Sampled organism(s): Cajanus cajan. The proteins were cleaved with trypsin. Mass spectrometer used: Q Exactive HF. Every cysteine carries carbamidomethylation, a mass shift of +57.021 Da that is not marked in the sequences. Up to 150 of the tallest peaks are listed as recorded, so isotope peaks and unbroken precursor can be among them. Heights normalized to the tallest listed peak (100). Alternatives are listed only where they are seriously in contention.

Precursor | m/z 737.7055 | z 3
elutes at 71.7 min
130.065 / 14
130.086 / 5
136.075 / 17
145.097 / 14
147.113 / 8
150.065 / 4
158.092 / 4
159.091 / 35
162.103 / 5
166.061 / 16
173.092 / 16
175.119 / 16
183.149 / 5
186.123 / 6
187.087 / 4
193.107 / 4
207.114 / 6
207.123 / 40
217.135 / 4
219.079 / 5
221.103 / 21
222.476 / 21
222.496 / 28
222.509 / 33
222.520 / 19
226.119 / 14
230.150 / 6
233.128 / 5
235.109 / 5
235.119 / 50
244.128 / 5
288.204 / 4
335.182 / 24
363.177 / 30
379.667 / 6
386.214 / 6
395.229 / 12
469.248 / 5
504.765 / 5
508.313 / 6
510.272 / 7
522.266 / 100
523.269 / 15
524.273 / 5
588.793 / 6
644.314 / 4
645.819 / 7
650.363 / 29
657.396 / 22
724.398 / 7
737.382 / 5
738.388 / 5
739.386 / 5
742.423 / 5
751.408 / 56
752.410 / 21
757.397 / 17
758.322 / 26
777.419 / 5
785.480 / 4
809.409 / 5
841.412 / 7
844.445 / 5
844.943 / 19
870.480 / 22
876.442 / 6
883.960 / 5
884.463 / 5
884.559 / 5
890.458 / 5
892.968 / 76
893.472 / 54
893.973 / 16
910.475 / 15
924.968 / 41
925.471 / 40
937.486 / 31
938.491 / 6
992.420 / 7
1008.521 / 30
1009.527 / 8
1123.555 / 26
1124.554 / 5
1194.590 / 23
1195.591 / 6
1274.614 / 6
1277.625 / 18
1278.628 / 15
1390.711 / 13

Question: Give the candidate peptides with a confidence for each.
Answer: GAPHPPSLLM(ox)ADAWTKPYSR, 99%

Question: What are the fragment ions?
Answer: 522.266 y4 | 892.968 y16-64^2+ | 751.408 y6 | 893.472 y16-64^2+ M+1 | 235.119 int PH | 924.968 y16^2+ | 925.471 y16^2+ M+1 | 207.123 int PH-28 | 159.091 W immonium | 937.486 y7 | 363.177 b4 | 1008.521 y8 | 650.363 y5 | 1123.555 y9 | 335.182 a4 | 1194.590 y10 | 870.480 b9 | 752.410 y6 M+1 | 1277.625 y11-64 | 757.397 b8 | 136.075 Y immonium | 175.119 y1 | 893.973 y16-64^2+ M+2 | 523.269 y4 M+1 | 1278.628 y11-64 M+1 | 226.119 b3 | 1390.711 y12-64 | 395.229 int PPSL | 1009.527 y8 M+1 | 1195.591 y10 M+1 | 230.150 int TK | 588.793 y10-18^2+ | 938.491 y7 M+1 | 876.442 y15^2+ | 508.313 int PPSLL | 1274.614 b13 | 1124.554 y9 M+1 | 524.273 y4 M+2 | 219.079 int M(ox)A | 844.445 y15-64^2+ | 469.248 y7^2+ | 739.386 b8-18 | 504.765 y8^2+ | 644.314 b7 | 158.092 y1-17

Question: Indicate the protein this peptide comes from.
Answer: Glycine cleavage system P protein (KK1_004834, A0A151TYW0), residues 972 to 991.

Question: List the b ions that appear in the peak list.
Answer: b3, b4, b7, b8, b9 and b13.